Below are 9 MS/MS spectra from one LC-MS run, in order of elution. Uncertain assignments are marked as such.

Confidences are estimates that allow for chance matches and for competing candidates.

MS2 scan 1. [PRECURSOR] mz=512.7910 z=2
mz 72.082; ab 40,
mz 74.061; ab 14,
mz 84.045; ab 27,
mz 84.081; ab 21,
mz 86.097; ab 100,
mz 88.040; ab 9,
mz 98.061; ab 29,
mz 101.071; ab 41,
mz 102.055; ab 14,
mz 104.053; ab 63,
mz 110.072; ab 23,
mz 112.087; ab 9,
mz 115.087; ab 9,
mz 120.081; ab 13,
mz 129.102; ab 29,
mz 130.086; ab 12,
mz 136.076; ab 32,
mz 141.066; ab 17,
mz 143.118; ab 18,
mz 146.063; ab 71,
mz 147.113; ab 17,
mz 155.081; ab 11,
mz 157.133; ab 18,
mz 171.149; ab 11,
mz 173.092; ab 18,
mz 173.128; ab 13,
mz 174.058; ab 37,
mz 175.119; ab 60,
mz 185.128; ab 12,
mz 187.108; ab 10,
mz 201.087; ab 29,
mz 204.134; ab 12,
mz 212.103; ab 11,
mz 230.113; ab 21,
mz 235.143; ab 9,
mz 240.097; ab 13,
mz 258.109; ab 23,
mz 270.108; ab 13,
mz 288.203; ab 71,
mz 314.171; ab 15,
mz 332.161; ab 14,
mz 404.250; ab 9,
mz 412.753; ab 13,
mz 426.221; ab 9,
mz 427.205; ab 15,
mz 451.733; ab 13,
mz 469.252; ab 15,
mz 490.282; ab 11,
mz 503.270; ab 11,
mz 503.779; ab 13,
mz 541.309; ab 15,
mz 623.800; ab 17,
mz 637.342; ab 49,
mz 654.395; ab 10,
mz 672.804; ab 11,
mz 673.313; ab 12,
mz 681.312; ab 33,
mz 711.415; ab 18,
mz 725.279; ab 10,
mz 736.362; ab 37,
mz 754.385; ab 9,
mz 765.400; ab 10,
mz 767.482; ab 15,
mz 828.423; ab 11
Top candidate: AEIAVH[Carbamidomethyl]SLK, 0.35; else something else, 0.65
Neutral mass: 1023.567 Da
Explained peaks:
  86.097 L/I immonium
  72.082 V immonium
  129.102 y1-H2O
  201.087 b2
  84.045 E-H2O immonium
  110.072 H immonium
  84.081 K-NH3 immonium
  173.092 a2
  711.415 y6
  147.113 y1
  314.171 b3
  541.309 y4
  102.055 E immonium
  412.753 y7²⁺
  130.086 y1-NH3

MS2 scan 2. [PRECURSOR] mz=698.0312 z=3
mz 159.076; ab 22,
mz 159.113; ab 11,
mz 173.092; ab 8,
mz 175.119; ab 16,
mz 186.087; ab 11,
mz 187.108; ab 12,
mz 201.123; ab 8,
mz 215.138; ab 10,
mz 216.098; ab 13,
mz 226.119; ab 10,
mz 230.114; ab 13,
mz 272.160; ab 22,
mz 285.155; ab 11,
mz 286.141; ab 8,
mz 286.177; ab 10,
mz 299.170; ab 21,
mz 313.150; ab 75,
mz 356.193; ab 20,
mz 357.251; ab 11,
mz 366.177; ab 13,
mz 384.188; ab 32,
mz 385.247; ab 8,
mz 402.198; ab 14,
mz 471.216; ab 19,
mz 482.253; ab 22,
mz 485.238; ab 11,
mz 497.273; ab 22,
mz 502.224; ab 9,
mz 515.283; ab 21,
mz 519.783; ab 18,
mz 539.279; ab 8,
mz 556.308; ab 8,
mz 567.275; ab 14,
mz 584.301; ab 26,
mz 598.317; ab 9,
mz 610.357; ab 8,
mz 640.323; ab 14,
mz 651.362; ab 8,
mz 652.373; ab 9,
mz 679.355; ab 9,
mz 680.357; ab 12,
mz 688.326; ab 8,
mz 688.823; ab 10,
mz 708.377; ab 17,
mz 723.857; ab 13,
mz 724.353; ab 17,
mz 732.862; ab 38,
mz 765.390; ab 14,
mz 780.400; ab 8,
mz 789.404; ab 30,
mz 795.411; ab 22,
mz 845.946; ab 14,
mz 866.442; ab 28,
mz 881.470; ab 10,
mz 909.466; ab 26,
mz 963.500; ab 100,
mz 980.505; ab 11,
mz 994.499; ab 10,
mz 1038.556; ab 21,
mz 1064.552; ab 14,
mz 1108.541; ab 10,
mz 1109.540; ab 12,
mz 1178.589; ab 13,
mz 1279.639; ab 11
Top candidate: SAATALIGQTNTPASGGAK[Carbamidomethyl]YR, 0.70; else something else, 0.30
Neutral mass: 2091.072 Da
Explained peaks:
  963.500 y9
  313.150 b4-H2O
  732.862 y14²⁺
  384.188 b5-H2O
  789.404 y15²⁺
  866.442 y8
  795.411 y7
  482.253 y9²⁺
  497.273 b6-H2O
  159.076 b2
  515.283 b6
  299.170 internal IGQ
  724.353 y14-NH3²⁺
  708.377 y6
  175.119 y1
  845.946 y16²⁺
  1064.552 y10
  640.323 y12²⁺
  402.198 b5
  230.114 b3
  216.098 internal TN
  723.857 y14-H2O²⁺
  1178.589 y11
  1279.639 y12
  186.087 internal GQ
  286.177 internal TAL
  881.470 y17²⁺
  173.092 internal AT
  651.362 y5
  780.400 y15-H2O²⁺
  610.357 b7-H2O

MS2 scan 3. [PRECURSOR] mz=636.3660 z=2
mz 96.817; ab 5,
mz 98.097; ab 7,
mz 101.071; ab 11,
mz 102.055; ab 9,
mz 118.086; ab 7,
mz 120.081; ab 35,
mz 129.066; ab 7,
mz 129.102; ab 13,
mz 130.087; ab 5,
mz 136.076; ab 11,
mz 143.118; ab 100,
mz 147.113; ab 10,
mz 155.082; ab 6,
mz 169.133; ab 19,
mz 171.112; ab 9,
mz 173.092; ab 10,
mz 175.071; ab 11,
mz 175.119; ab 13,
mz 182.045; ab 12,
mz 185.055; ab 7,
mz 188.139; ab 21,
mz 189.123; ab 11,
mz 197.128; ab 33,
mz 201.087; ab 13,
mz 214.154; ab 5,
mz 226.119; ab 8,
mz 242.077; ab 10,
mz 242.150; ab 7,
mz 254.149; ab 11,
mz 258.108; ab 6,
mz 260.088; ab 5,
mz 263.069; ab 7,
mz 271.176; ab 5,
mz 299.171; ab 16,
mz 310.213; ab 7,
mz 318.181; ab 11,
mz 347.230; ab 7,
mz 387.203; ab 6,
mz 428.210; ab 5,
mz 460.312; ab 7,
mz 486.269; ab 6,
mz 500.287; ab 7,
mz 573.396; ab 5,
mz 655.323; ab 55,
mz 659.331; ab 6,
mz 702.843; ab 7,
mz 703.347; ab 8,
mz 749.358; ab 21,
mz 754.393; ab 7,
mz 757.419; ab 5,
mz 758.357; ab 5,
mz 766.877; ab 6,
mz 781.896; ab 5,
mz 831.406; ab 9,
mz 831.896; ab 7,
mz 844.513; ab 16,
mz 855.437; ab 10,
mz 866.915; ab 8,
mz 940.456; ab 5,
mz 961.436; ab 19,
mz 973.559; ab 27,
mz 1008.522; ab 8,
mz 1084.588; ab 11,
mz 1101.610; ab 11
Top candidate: [Carbamidomethyl]-IQEGDVILTVK, 0.90
Matched intensity: 34%; Neutral mass: 1270.717 Da
Explained peaks:
  143.118 a1
  973.559 y9
  299.171 b2
  844.513 y8
  129.102 y1-H2O
  101.071 Q immonium
  1101.610 y10
  1084.588 y10-NH3
  147.113 y1
  171.112 b1
  102.055 E immonium
  347.230 y3
  460.312 y4
  428.210 b3
  130.087 y1-NH3
  573.396 y5
  271.176 a2

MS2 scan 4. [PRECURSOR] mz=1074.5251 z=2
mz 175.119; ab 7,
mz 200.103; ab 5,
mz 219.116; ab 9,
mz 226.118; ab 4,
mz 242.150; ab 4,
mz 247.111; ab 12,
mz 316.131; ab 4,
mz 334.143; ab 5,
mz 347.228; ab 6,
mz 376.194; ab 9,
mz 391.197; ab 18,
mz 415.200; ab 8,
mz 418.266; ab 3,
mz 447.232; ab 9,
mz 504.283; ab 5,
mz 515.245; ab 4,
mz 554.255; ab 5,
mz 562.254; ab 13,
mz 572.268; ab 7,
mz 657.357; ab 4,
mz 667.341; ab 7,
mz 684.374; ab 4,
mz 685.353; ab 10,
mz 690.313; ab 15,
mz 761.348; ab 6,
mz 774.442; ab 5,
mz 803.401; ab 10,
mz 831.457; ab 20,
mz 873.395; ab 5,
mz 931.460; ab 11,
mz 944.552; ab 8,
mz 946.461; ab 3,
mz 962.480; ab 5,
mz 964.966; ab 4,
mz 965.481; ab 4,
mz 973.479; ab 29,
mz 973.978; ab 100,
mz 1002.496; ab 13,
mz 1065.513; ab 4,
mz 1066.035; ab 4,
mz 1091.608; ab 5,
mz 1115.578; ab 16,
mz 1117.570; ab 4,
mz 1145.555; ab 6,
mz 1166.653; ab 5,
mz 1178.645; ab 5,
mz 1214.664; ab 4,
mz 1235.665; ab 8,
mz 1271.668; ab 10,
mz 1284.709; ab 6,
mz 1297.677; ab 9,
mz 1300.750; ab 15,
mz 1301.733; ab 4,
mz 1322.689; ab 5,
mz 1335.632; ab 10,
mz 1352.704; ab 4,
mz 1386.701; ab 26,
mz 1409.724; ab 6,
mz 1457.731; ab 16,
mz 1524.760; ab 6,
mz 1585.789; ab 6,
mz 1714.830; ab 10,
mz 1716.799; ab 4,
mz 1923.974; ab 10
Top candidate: M[Oxidation]VSVEQAN[Deamidated]GVLAQIQDAGSGR at M+1, 0.90
Matched intensity: 37%; Neutral mass: 2147.036 Da (M+1 peak)
Explained peaks:
  1386.701 y14
  1115.578 y11
  1457.731 b14
  690.313 b6
  1002.496 y10
  562.254 b5
  247.111 b2
  931.460 y9
  1271.668 y13
  1714.830 y17
  803.401 y8
  447.232 y5
  219.116 a2
  376.194 y4
  415.200 b4-H2O
  175.119 y1
  761.348 b7
  1585.789 b15
  1145.555 b11
  334.143 b3
  1065.513 p-NH3²⁺
  316.131 b3-H2O

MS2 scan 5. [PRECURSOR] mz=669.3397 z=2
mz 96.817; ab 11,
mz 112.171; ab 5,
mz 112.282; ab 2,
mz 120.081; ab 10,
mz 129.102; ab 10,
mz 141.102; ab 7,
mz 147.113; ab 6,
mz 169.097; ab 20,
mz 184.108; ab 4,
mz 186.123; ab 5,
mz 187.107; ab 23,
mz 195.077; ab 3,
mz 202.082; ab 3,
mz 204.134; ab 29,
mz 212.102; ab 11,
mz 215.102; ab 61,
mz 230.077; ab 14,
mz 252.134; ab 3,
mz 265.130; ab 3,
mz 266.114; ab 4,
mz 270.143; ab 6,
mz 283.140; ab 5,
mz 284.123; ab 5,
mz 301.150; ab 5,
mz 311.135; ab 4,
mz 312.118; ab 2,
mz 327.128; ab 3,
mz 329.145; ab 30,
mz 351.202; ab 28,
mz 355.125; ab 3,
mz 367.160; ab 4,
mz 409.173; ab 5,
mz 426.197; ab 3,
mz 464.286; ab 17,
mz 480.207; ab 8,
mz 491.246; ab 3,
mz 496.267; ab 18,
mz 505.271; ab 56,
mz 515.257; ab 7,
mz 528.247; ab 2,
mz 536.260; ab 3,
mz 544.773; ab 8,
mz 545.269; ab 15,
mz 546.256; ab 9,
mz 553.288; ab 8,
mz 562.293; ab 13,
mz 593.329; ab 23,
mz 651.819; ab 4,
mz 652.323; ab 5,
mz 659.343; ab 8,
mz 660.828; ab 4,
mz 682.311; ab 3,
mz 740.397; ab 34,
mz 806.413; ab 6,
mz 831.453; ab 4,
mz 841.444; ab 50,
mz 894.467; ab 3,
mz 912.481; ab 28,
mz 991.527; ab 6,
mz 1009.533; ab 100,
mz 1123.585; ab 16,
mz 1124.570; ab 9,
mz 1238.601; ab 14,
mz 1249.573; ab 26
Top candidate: VDNPATFELFGK, 0.99
Matched intensity: 84%; Neutral mass: 1336.665 Da
Explained peaks:
  1009.533 y9
  215.102 b2
  505.271 y9²⁺
  841.444 y7
  740.397 y6
  329.145 b3
  204.134 y2
  912.481 y8
  351.202 y3
  593.329 y5
  187.107 a2
  169.097 internal PA
  496.267 y9-H2O²⁺
  464.286 y4
  1123.585 y10
  230.077 internal DN
  1238.601 y11
  562.293 y10²⁺
  212.102 internal NP
  120.081 F immonium
  129.102 y1-H2O
  546.256 internal PATFE
  553.288 y10-H2O²⁺
  659.343 internal PATFEL
  480.207 b5-NH3
  141.102 internal PA-CO
  991.527 y9-H2O
  270.143 internal PAT
  147.113 y1
  409.173 b4-NH3
  301.150 a3
  283.140 internal NPA
  186.123 y2-H2O
  184.108 internal NP-CO
  660.828 p-NH3²⁺
  311.135 b3-H2O
  202.082 internal DN-CO
  426.197 b4
  252.134 internal PAT-H2O
  491.246 internal TFEL
  327.128 internal DNP
  894.467 y8-H2O
  312.118 b3-NH3

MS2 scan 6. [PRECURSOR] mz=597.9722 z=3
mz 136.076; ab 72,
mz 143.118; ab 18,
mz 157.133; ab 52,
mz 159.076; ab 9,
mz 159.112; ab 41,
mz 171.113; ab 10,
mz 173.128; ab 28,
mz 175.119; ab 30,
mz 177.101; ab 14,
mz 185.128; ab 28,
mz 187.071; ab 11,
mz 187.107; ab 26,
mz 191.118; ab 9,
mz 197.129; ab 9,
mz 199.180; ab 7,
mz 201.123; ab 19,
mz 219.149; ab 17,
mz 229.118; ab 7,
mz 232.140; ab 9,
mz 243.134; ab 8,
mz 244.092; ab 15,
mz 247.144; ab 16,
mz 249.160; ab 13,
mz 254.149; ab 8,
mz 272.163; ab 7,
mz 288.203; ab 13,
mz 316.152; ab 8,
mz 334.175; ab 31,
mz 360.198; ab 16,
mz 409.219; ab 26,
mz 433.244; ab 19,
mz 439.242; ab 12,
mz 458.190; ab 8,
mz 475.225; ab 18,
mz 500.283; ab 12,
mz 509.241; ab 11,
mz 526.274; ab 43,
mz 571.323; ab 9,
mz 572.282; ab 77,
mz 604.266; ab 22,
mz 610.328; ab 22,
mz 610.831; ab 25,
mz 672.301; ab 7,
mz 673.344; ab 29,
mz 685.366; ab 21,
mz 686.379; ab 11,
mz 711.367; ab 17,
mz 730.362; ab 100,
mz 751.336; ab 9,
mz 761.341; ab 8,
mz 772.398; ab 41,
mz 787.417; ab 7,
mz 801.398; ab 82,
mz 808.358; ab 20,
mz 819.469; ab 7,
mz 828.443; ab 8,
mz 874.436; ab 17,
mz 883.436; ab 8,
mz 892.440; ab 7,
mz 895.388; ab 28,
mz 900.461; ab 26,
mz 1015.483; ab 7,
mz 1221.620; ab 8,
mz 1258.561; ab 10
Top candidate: SVFVVGDADQSIYSFR at M+2, 0.90
Matched intensity: 34%; Neutral mass: 1790.895 Da (M+2 peak)
Explained peaks:
  572.282 y4
  136.076 Y immonium
  772.398 y6
  159.112 a2
  334.175 b3
  175.119 y1
  409.219 y3
  187.107 b2
  900.461 y7
  685.366 y5
  433.244 b4
  244.092 internal GDA
  1258.561 y11
  571.323 b6-H2O
  883.436 y7-NH3
  1015.483 y8

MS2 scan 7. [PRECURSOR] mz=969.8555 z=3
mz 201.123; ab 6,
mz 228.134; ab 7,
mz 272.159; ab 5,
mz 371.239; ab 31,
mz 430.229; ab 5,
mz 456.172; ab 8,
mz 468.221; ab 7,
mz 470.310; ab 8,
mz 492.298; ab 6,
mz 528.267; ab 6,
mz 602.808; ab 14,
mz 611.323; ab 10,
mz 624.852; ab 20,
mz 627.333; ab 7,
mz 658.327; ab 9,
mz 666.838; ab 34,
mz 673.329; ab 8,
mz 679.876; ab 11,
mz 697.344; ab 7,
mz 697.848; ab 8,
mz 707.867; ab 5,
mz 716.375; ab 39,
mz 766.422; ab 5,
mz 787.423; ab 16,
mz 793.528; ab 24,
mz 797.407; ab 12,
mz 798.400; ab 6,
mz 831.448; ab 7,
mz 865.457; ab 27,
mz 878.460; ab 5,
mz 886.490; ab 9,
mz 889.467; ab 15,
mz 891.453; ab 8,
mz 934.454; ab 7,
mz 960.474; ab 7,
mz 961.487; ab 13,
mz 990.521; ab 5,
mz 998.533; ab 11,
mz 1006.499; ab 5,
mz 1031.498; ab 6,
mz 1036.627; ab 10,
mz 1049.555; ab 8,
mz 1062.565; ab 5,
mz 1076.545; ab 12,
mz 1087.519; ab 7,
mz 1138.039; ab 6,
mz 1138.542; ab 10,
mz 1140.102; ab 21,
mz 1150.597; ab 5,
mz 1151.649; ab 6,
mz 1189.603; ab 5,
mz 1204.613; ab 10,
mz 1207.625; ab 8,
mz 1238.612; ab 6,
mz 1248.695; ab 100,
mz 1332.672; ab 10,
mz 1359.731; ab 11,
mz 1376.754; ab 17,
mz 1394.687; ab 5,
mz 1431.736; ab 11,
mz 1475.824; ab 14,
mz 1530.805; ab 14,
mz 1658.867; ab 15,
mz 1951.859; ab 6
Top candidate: ALLGHPFEPNQQVVQPDGGEPLLVPVR at M+1, 0.99
Matched intensity: 62%; Neutral mass: 2906.545 Da (M+1 peak)
Explained peaks:
  1248.695 y12
  716.375 b13²⁺
  666.838 b12²⁺
  371.239 y3
  865.457 b8
  793.528 y7
  624.852 y12²⁺
  1376.754 y13
  1658.867 b15
  1475.824 y14
  602.808 b11²⁺
  1530.805 b14
  1076.545 b10
  679.876 y13-H2O²⁺
  1431.736 b13
  1359.731 y13-NH3
  1204.613 b11
  1332.672 b12
  658.327 b12-NH3²⁺
  456.172 internal PDGGE
  470.310 y4
  468.221 internal PNQQ
  228.134 internal QV
  1151.649 y11
  492.298 b5
  878.460 b16²⁺
  707.867 b13-NH3²⁺
  1150.597 y21-H2O²⁺

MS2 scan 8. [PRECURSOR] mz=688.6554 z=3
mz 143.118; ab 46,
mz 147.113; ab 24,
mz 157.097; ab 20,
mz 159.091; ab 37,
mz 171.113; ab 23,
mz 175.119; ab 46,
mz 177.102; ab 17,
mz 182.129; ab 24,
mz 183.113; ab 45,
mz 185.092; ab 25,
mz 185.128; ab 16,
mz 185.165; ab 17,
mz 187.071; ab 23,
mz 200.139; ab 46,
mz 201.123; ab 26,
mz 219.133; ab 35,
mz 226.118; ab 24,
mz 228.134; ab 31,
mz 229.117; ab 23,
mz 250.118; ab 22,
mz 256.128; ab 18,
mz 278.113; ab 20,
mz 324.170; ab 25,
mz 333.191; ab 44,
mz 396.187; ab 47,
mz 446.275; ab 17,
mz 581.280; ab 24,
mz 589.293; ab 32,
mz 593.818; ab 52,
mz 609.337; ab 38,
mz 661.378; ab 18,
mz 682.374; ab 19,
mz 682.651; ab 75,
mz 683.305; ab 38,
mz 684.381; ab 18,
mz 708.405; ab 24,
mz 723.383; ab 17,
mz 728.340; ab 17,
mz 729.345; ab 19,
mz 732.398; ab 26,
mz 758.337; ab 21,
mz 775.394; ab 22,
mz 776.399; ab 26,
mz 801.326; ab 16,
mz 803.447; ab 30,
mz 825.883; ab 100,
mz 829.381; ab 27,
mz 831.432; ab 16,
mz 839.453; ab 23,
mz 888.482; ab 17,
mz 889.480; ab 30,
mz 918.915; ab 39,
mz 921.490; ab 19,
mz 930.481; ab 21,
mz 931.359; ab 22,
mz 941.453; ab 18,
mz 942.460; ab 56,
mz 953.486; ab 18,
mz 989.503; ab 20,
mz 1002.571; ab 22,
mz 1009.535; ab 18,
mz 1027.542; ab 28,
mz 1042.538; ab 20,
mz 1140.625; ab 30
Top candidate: QVADPQESAYNMVYLWK with a sodium ion in place of a proton (+21.982 Da); the site is not settled, 0.90
Neutral mass: 2062.944 Da
Explained peaks:
  825.883 y13²⁺
  682.651 p-H2O³⁺
  396.187 b4-H2O
  200.139 a2
  333.191 y2
  918.915 y15²⁺
  609.337 y4
  159.091 W immonium
  228.134 b2
  708.405 y5
  147.113 y1
  839.453 y6
  953.486 y7
  446.275 y3

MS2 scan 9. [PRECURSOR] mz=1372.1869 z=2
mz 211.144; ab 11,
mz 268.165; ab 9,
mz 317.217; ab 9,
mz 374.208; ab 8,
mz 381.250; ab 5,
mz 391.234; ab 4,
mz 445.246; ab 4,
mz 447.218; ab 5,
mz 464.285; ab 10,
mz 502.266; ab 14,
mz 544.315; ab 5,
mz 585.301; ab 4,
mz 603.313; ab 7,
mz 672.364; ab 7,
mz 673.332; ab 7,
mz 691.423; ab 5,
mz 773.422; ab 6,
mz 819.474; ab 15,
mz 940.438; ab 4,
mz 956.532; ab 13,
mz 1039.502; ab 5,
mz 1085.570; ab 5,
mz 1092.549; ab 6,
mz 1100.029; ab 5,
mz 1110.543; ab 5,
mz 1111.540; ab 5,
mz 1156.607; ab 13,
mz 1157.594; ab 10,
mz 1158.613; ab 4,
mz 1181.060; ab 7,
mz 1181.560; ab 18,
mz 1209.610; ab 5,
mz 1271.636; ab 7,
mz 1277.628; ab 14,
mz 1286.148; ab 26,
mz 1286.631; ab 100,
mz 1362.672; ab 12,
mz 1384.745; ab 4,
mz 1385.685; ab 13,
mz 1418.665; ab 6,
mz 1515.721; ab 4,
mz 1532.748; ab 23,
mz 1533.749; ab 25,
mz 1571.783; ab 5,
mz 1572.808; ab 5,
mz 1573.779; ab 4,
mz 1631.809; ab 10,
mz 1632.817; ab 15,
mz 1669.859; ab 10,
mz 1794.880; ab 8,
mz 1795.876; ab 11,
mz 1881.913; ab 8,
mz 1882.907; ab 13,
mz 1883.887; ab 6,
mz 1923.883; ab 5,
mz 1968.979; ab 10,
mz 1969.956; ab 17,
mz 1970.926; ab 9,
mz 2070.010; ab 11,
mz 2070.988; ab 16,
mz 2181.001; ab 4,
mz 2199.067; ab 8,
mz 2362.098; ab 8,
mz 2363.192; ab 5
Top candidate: AVPIYQTSSYVFNDAEHGANLFGLK at M+2, 0.98
Matched intensity: 61%; Neutral mass: 2742.359 Da (M+2 peak)
Explained peaks:
  1286.148 y23²⁺
  1533.749 y14+i
  1532.748 y14
  1181.560 y21²⁺+i
  1632.817 y15+i
  819.474 y8
  502.266 internal PIYQ
  1277.628 y23-NH3²⁺
  1156.607 y11
  1385.685 y13
  1882.907 y17+i
  956.532 y9
  1362.672 p-NH3²⁺
  1795.876 y16+i
  211.144 internal PI
  2070.010 y19
  1631.809 y15
  1968.979 y18
  464.285 y4
  268.165 b3
  317.217 y3
  1794.880 y16
  374.208 internal PIY
  1881.913 y17
  1181.060 y21²⁺
  672.364 b6
  603.313 internal PIYQT
  1271.636 y12
  1092.549 b10-H2O
  773.422 b7
  544.315 b5
  691.423 y6
  1085.570 y10
  1111.540 b10+i
  1209.610 b11
  381.250 b4
  1110.543 b10
  2181.001 y20-NH3
  1515.721 y14-NH3

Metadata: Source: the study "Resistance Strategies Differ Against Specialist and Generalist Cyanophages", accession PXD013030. The sample: organism: Synechococcus; treatment: uninfected. The proteins underwent trypsin digestion. Tandem mass spectra were obtained on Q Exactive by means of HCD fragmentation.